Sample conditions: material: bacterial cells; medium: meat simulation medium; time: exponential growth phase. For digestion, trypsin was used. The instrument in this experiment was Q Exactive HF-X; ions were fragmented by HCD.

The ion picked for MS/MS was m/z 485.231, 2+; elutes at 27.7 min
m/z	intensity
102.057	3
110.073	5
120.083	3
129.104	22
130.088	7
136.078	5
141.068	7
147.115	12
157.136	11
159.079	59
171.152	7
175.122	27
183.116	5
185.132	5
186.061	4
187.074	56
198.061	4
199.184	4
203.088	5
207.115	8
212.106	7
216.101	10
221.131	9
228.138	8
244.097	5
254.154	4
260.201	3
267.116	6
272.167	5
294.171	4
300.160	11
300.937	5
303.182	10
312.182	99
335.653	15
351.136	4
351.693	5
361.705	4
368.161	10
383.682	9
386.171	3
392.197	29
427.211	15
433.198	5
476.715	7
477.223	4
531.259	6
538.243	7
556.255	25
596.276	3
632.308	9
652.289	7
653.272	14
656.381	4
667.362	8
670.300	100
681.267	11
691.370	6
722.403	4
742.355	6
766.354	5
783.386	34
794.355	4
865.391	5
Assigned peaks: 175.122 is y1, 312.182 is y2, 427.211 is y3, 556.255 is y4, 670.300 is y5, 335.653 is y5++, 783.386 is y6, 392.197 is y6++, 187.074 is b2, 300.160 is b3, 294.171 is y2-H2O, 538.243 is y4-H2O, 652.289 is y5-H2O, 653.272 is y5-NH3, 766.354 is y6-NH3, 383.682 is y6-NH3++, 159.079 is a2, 272.167 is a3, 476.715 is precursor-NH3++, 157.136 is internal AL-CO, 185.132 is internal AL, 216.101 is internal NE-CO, 228.138 is internal LN, 244.097 is internal NE, 102.057 is immonium E, 110.073 is immonium H
Rank 1: DALNEDHR
Match probability: 99%
Modifications: none
Chemical formula: C38H60N14O16
Backbone bonds with an ion: 6 of 7
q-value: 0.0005
Neutral mass: 968.447 Da
Residues the ladder does not order: D1-A2